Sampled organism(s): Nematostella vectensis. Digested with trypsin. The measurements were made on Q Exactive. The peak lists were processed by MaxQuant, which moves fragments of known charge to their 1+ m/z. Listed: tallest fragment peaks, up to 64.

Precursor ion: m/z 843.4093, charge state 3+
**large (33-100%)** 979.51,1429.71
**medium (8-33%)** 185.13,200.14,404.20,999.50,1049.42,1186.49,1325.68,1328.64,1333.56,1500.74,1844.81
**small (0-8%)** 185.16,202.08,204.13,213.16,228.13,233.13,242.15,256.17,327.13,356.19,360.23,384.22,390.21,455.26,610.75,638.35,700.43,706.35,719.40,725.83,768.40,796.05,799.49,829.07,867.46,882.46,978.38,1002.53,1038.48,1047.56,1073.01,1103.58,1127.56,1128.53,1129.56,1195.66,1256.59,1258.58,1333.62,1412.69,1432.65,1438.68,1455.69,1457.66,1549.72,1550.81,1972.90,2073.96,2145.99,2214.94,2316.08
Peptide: [Carbamyl]-VLQATKPTVVDFHANWC[Carbamidomethyl]NPC[Carbamidomethyl]K, very likely
Modified residues: carbamylation on the N-terminus, carbamidomethylation on C17 and carbamidomethylation on C20
Monoisotopic mass: 2527.2100 Da
Precursor mass error: -1.6 ppm
Intensity explained: 23%
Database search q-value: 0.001
Source protein: Thioredoxin domain-containing protein (NEMVEDRAFT_v1g79012, A7REX0)
Organism: Nematostella vectensis
Measured neutral mass: 2527.206 Da
Peaks accounted for: y(3) at 404.20, y(7) at 978.38, y(8) at 1049.42, y(9) at 1186.49, y(10) at 1333.56, y(15) at 1844.81, y(16) at 1972.90, y(17) at 2073.96, y(18)^2+ at 1073.01, y(20)^3+ at 796.05, b(2) at 256.17, b(3) at 384.22, b(4) at 455.26, b(11) at 1195.66, b(14) at 1550.81, y(19)-17^2+ at 1128.53, b(12)-17 at 1325.68